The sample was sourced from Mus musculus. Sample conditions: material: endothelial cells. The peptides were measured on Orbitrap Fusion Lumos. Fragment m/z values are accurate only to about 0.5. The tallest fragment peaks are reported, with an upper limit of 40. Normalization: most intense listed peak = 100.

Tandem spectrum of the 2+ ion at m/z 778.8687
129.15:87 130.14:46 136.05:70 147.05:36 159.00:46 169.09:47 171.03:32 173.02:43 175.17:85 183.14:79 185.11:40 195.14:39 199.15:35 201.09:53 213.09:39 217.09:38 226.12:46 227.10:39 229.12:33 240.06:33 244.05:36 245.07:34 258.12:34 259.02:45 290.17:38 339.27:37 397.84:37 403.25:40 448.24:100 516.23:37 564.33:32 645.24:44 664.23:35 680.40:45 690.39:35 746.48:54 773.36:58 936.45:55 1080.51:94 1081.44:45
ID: ISEM(ox)GSYQELLDR
Estimated confidence: very high, 99%
Modifications: oxidation on M4
Elemental formula: C65H105N17O25S
Calculated mass: 1555.7188 Da
Explained intensity: 39%
Backbone bonds with an ion: 8 of 12
Residues the ladder does not order: I1-S2, E3-M4, G5-S6, E9-L10
Matched peaks: {"136.05": "Imm-Y", "173.02": "a2", "175.17": "y1", "183.14": "b2-H2O", "201.09": "b2", "290.17": "y2", "403.25": "y3", "516.23": "y4 or b5-H2O", "645.24": "y5", "773.36": "y6", "936.45": "y7", "1080.51": "y9", "1081.44": "y9+i"}